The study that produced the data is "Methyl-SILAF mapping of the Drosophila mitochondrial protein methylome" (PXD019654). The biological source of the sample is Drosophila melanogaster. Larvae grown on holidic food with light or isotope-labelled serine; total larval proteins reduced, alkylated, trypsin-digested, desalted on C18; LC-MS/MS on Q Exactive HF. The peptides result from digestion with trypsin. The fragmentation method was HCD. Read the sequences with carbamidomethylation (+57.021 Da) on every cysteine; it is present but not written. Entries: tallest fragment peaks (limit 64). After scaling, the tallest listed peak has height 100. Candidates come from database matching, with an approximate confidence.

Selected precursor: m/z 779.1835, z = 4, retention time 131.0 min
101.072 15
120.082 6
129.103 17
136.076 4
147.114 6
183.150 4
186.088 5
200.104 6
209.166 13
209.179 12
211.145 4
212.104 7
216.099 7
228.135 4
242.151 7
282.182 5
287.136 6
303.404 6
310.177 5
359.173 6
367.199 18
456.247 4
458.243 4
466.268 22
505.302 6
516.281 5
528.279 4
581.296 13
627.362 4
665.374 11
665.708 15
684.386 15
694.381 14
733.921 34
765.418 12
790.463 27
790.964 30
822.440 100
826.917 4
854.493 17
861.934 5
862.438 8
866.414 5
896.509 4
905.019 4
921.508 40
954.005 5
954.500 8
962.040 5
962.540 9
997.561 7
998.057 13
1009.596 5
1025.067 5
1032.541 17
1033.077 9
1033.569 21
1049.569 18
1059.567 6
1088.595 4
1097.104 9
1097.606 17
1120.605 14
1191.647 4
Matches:
1) KLKKPNWNPFNVLQTNAAQVGALDVGYK	99%
Modified residues: none
Elemental formula: C143H225N39O39
Monoisotopic mass: 3112.6822 Da
Measured neutral mass: 3112.705 Da
Assignments:
101.072 imm(Q)
120.082 imm(F)
129.103 y1-H2O
136.076 imm(Y)
147.114 y1
186.088 int(NA)
200.104 int(AQ)
212.104 int(PN)
216.099 int(TN)
228.135 int(QV)
242.151 int(LQ)
287.136 int(TNA)
310.177 y2
359.173 int(NPF)
367.199 y3
458.243 int(PFNV)
466.268 y4
505.302 b8++
516.281 y10-H2O++
581.296 y5
627.362 b10++
665.374 b17+++
665.708 b17+++ M+1
684.386 b11++
694.381 y6
733.921 b12++
765.418 y7
790.463 b13++
790.964 b13++ M+1
822.440 y8
854.493 b14++
896.509 b15-NH3++
905.019 b15++
921.508 y9
962.040 b16++
962.540 b16++ M+1
997.561 b17++
998.057 b17++ M+1
1009.596 b8
1032.541 y10-NH3
1033.077 b18++
1049.569 y10
1088.595 b19-NH3++
1097.104 b19++
1097.606 b19++ M+1
1120.605 y11
1191.647 y12